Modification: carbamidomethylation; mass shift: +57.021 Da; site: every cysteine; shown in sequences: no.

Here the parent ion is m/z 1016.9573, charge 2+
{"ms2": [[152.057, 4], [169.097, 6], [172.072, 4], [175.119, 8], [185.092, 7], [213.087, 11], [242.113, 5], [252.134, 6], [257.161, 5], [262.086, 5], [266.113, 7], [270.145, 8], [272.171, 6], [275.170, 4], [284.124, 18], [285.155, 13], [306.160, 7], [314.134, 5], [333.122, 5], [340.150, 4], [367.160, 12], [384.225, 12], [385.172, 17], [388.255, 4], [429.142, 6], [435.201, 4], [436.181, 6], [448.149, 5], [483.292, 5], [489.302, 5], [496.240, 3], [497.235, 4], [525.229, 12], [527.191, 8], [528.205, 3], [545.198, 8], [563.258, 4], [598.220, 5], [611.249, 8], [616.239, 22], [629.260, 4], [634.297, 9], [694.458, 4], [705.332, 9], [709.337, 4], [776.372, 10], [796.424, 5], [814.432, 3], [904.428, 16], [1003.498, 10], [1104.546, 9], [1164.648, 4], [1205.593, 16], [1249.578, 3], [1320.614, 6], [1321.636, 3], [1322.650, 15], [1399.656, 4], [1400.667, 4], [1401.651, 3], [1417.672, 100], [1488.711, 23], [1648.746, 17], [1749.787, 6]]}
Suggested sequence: DPATCAPDTTVQAAAQEMR
Confidence in the match: 99%
Mods: only the fixed ones; Theoretical neutral mass: 2031.8990 Da; Precursor error: +0.5 ppm; Explained intensity: 71%; Protein: Nucleotidyltransferase/CBS/cyclic nucleotide-binding domain protein (SPO1809, Q5LSF9); Species: Ruegeria pomeroyi
Ions assigned: 169.097 (int PA); 175.119 (y1); 185.092 (a2); 213.087 (b2); 252.134 (int PAT-H2O); 262.086 (int TC); 266.113 (b3-H2O); 270.145 (int PAT); 284.124 (b3); 306.160 (y2); 314.134 (int PDT); 333.122 (int ATC); 367.160 (b4-H2O); 385.172 (b4); 435.201 (y3); 527.191 (b5-H2O); 545.198 (b5); 563.258 (y4); 616.239 (b6); 634.297 (y5); 705.332 (y6); 709.337 (y13²⁺); 776.372 (y7); 904.428 (y8); 1003.498 (y9); 1104.546 (y10); 1205.593 (y11); 1320.614 (y12); 1399.656 (y13-H2O); 1400.667 (y13-H2O 13C); 1417.672 (y13); 1488.711 (y14); 1648.746 (y15); 1749.787 (y16)

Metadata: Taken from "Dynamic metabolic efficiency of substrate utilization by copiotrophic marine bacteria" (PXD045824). Organisms in this study: Alteromonas macleodii and Ruegeria pomeroyi DSS-3. Sample details: strain: DSS-3; material: cells; medium: glucose + acetate. The proteins were cleaved with trypsin. The measurements were made on Orbitrap Fusion.